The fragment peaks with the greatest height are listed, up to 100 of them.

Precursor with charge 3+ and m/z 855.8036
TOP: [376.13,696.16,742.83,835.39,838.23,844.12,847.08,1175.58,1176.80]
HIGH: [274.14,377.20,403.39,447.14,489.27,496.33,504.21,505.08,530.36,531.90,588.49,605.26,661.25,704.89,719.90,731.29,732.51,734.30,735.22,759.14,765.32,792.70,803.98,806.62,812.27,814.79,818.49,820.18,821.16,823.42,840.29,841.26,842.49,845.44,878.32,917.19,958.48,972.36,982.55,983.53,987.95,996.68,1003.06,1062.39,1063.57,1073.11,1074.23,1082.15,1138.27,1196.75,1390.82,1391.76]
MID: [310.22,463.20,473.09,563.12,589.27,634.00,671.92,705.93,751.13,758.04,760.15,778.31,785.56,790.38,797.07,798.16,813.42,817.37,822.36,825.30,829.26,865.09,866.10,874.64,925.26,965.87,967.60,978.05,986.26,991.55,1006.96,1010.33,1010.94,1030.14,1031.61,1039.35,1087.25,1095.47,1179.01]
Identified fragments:
ion	m/z
y2 +VR	274.14
y5 +TTE	605.26
y6 +E	734.30
y7 +T	835.39
y8 +F	982.55
y12	1390.82
y12++	696.16
b5	878.32
b6 +L	991.55
b7 +A	1062.39
b7++	531.90
b8 +I	1175.58
b11++ +PIV	742.83
b12++ +V	792.70
b13++ +F	866.10
b17++	1082.15
y7-H2O	817.37
b17-H2O++	1073.11
y4 or b2	504.21
y18++ or b16++	1031.61
y6 isotope	735.22
y8 isotope	983.53
y12 isotope	1391.76
Leading candidate: [TMT6plex]-NC[Carbamidomethyl]FLNLAIPIVVFTETTEVR [0.99]
Modifications: a TMT 6/10/11-plex tag on the N-terminus and carbamidomethylation on C2; Calculated monoisotopic mass: 2564.3875 Da; Precursor error: +0.6 ppm; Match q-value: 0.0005; From protein: Ubiquitin-like modifier-activating enzyme 6 (UBA6, A0AVT1); Precursor neutral mass: 2564.389 Da; Order not shown by the fragments: N1-N5, P9-V11, V19-R20

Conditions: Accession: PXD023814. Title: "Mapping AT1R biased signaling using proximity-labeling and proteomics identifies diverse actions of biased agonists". The sample derives from Homo sapiens. The sample: material: cells (streptavidin-enriched proximity-labeled proteins); genotype: doxycycline-inducible AT1R-APEX overexpression; extract: biotin-streptavidin enrichment; method: TMT multiplexed labeling, Orbitrap. The digestion used trypsin. Dissociation method: CID. Expect fragment mass errors of up to 0.5 m/z.